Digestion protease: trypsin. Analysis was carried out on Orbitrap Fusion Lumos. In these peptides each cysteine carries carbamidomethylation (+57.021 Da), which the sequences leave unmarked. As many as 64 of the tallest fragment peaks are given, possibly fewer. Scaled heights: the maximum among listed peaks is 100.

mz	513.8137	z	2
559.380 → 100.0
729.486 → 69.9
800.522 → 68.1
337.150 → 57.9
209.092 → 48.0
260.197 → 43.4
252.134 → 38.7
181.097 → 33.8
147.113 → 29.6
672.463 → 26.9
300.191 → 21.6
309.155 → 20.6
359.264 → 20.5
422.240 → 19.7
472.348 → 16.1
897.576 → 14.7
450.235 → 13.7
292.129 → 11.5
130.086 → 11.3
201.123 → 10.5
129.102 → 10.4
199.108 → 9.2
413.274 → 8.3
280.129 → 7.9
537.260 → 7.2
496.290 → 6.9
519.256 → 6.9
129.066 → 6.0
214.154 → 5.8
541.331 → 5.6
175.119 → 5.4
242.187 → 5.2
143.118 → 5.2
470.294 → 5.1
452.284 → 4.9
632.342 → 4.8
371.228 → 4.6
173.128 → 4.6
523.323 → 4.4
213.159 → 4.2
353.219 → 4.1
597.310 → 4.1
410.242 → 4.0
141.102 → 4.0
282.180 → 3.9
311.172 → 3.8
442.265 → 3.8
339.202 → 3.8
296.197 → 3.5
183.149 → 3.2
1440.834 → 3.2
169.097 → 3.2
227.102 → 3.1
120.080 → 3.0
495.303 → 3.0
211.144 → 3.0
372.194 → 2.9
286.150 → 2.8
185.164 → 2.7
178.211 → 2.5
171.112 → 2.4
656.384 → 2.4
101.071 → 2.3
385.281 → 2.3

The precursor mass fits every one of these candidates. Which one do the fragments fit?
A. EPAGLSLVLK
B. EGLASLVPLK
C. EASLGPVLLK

Answer: A
Matched b and y fragment ions: 10 for A, 3 for B and 4 for C.

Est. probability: 99%
Ions assigned: y5 (559.380); y7 (729.486); y8 (800.522); b4-H2O (337.150); b2-H2O (209.092); y2 (260.197); y1 (147.113); y6 (672.463); int SLV (300.191); y3 (359.264); y4 (472.348); y9 (897.576); b5-H2O (450.235); y1-NH3 (130.086); int LS (201.123); y1-H2O (129.102); a2 (199.108); int LSLV (413.274); b3-H2O (280.129); b6-H2O (537.260); int AG (129.066); y2-H2O (242.187); int GL-CO (143.118); int GLSL (371.228); int LS-CO (173.128); int LV (213.159); int PA-CO (141.102); int SLV-H2O (282.180); int PAGL (339.202); int PA (169.097); b2 (227.102); int LV-CO (185.164); int GL (171.112); int AG-CO (101.071)